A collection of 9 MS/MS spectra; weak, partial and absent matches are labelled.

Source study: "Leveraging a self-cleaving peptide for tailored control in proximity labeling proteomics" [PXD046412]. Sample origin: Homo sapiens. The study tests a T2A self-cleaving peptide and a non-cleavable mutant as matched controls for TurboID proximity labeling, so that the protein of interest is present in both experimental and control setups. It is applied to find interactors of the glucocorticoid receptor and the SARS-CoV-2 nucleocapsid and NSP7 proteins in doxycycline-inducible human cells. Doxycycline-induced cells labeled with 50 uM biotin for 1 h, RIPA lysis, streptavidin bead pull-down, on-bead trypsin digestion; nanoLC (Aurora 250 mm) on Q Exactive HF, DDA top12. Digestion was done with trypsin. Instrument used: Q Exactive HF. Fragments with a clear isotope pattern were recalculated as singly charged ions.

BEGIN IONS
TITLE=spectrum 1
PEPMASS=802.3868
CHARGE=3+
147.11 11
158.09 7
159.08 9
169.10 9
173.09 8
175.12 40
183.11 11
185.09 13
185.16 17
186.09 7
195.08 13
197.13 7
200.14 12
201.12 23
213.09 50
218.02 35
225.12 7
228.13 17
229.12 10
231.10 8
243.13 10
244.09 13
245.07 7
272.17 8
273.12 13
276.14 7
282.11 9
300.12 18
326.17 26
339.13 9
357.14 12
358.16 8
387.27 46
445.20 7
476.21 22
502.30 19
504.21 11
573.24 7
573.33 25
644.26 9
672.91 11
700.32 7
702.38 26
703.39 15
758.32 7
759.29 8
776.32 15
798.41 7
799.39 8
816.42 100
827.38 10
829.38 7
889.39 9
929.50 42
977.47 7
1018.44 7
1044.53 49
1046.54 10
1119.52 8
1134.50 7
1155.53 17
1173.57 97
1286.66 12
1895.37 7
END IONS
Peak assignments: 158.09 y1-NH3 | 159.08 internal-SA | 175.12 y1 | 186.09 internal-AN | 200.14 internal-NI-CO | 201.12 internal-DI-CO | 213.09 b2-H2O | 225.12 internal-IE-H2O | 228.13 internal-NI | 229.12 internal-DI | 231.10 b2 | 243.13 internal-IE | 244.09 internal-NE | 245.07 internal-ED | 273.12 internal-SAN | 282.11 internal-PDS-H2O | 300.12 internal-PDS | 326.17 b3-H2O | 357.14 internal-PDSG | 358.16 internal-IED | 387.27 y3 | 502.30 y4 | 504.21 internal-PDSGF | 573.33 y5 | 700.32 b7 | 702.38 y6 | 798.41 y7-H2O | 799.39 y7-NH3 | 816.42 y7 | 829.38 b8-H2O | 929.50 y8 | 1044.53 y9 | 1173.57 y10 | 1286.66 y11
Peptide candidates: {"ETLPDSGFSANIEDINEADLVR": 0.99}
PTMs: none
Calculated monoisotopic mass: 2404.1394 Da
Mass error: -0.3 ppm
Protein's organism: Homo sapiens
Order taken from the database: E1-T2, L3-G7, F8-N11, L20-V21

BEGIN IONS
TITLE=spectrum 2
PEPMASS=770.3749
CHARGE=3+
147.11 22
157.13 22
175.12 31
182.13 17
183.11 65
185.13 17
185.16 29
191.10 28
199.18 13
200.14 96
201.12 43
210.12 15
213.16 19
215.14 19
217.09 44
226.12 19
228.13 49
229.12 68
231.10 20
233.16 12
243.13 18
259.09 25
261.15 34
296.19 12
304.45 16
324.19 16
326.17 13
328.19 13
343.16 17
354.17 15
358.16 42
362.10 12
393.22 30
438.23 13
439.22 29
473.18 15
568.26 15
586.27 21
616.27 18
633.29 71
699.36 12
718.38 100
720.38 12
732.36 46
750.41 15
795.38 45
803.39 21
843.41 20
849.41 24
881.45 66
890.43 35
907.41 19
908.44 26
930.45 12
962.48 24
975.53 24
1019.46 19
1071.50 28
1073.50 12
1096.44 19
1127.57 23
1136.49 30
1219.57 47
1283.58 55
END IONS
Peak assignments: 147.11 y1 | 200.14 a2 | 210.12 b2-H2O | 228.13 b2 | 261.15 y2 | 324.19 b3-NH3 | 328.19 internal-VLD | 358.16 internal-DLE | 438.23 b4-H2O | 439.22 b4-NH3 | 633.29 y11-H2O^2 | 699.36 y6-CH4SO | 795.38 b7-H2O | 843.41 y8-CH4SO | 907.41 y8 | 1283.58 y11
Peptide candidates: {"QVLDLEDLVFTQGSHFM(ox)ANK at M+1": 0.25, "Q(deam)VLDLEDLVFTQGSHFM(ox)ANK": 0.20}
A deamidated peptide is hard to tell from a heavier isotope of the unmodified one.

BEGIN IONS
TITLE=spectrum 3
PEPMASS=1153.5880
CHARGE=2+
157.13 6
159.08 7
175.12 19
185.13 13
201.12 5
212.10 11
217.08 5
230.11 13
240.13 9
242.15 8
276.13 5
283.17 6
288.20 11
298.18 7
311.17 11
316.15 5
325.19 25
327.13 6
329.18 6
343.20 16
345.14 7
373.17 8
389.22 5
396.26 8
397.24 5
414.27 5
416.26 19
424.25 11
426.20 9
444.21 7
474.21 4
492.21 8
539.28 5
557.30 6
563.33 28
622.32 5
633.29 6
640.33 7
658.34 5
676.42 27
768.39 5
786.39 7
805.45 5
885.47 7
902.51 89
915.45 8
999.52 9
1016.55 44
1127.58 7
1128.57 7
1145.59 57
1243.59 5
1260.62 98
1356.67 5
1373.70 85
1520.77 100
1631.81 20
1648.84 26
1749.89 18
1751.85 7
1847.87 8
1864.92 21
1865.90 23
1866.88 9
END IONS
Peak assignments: 175.12 y1 | 424.25 b4-H2O | 768.39 b7-NH3 | 915.45 b8-NH3 | 1127.58 y8-H2O | 1128.57 y8-NH3 | 1145.59 y8 | 1243.59 y9-NH3 | 1260.62 y9 | 1356.67 y10-NH3 | 1373.70 y10 | 1520.77 y11
Peptide candidates: {"EIAKLDDFLDLNHKYWER at M+1": 0.75}

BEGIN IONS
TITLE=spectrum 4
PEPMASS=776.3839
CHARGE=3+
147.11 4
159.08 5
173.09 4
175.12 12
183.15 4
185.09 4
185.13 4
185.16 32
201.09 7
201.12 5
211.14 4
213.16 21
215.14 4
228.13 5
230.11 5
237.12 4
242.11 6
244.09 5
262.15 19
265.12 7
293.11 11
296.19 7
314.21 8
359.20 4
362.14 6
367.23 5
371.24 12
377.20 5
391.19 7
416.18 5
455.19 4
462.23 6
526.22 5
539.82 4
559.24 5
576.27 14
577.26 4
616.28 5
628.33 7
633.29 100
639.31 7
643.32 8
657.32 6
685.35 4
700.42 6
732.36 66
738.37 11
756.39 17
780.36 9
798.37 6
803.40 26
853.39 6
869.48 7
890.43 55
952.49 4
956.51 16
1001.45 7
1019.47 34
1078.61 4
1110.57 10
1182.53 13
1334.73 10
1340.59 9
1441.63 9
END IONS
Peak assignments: nothing assigned
Peptide candidates: no confident match

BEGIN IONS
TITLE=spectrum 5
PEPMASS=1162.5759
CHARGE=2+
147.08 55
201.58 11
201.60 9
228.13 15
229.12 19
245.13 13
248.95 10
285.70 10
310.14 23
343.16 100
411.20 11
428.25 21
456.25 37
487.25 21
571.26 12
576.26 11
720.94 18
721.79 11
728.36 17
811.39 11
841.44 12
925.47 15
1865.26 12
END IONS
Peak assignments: 147.08 y1 | 228.13 internal-NL | 229.12 b2 | 245.13 internal-PF | 310.14 y2 | 343.16 b3 | 428.25 a4 | 456.25 b4 | 487.25 internal-PFLE | 925.47 b9
Peptide candidates: {"IDNLIDPGSPFLELSQFAGYQ": 0.90}
PTMs: none
Calculated monoisotopic mass: 2323.1372 Da
Mass error: +0.0 ppm
Protein's organism: Homo sapiens
Order taken from the database: I1-D2, I5-S9, P10-G19

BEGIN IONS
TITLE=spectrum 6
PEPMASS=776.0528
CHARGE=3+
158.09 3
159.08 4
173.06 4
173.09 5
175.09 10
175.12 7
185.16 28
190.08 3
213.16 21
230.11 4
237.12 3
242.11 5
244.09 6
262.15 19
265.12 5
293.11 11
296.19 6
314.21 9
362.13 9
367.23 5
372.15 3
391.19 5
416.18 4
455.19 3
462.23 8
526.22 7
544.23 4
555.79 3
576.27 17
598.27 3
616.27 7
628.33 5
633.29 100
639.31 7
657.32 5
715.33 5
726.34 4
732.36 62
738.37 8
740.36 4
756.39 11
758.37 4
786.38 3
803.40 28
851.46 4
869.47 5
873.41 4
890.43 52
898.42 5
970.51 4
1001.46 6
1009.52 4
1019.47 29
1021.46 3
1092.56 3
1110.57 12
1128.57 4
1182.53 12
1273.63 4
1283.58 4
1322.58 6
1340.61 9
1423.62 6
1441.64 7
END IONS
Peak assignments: 159.08 a2 | 237.12 y5-NH3^2 | 416.18 b5 | 740.36 b9 | 756.39 y18-H2O^2 | 1092.56 y13-H2O | 1110.57 y13 | 1273.63 b16
Peptide candidates: {"GETGAVGAPGAPGPPGSPGPAGPTGKQG": 0.35}

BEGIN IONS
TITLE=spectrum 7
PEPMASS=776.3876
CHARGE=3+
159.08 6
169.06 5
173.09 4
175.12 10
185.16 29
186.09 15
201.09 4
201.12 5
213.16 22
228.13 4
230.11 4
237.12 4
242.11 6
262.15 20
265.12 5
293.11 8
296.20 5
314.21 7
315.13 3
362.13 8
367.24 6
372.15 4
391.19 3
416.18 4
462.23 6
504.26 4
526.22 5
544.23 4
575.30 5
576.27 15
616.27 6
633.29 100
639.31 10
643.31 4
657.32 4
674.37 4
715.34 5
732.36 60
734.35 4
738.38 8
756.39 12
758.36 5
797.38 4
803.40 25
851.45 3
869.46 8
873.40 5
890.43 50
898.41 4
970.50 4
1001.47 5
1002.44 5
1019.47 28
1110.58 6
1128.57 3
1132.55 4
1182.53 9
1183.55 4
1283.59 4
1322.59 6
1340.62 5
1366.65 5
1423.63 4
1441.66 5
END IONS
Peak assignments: 504.26 y4 | 738.38 b7 | 1128.57 y21^2
Peptide candidates: {"APQSTPRNTVSQSISGDPEIDK": 0.40, "VGGMAQPMGRAGAPKPM(ox)GRAGSAR": 0.10}
Different peptides fit this precursor.

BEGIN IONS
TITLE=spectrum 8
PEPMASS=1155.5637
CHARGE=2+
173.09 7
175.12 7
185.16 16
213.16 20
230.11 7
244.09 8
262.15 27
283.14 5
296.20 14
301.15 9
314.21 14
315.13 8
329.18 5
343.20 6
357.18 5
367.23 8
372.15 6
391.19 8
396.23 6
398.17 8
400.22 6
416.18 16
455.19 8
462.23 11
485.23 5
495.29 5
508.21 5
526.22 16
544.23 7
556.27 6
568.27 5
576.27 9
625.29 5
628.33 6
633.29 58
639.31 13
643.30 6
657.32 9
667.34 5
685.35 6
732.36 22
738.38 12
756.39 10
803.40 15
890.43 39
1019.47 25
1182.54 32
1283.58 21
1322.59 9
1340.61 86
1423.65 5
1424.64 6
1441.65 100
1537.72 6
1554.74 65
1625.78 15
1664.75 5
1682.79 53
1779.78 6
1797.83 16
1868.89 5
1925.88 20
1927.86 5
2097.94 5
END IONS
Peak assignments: nothing assigned
Peptide candidates: unassigned

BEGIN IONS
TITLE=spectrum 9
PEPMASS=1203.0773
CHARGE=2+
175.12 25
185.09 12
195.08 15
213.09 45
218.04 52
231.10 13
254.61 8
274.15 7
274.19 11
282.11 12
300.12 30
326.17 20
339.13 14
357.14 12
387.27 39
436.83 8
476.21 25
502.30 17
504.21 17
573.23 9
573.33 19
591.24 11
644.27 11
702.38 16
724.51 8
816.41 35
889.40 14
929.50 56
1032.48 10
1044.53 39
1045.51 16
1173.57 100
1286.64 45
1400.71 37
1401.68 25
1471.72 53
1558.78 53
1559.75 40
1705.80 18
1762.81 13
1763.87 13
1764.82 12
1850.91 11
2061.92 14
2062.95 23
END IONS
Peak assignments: 175.12 y1 | 213.09 b2-H2O | 231.10 b2 | 274.19 y2 | 282.11 internal-PDS-H2O | 300.12 internal-PDS | 326.17 b3-H2O | 357.14 internal-PDSG | 387.27 y3 | 502.30 y4 | 504.21 internal-PDSGF | 573.33 y5 | 591.24 internal-PDSGFS | 702.38 y6 | 816.41 y7 | 929.50 y8 | 1044.53 y9 | 1173.57 y10 | 1286.64 y11 | 1400.71 y12 | 1471.72 y13 | 1558.78 y14
Peptide candidates: {"ETLPDSGFSANIEDINEADLVR": 0.99}
PTMs: none
Calculated monoisotopic mass: 2404.1394 Da
Mass error: +0.3 ppm
Protein's organism: Homo sapiens
Order taken from the database: E1-T2, L3-F8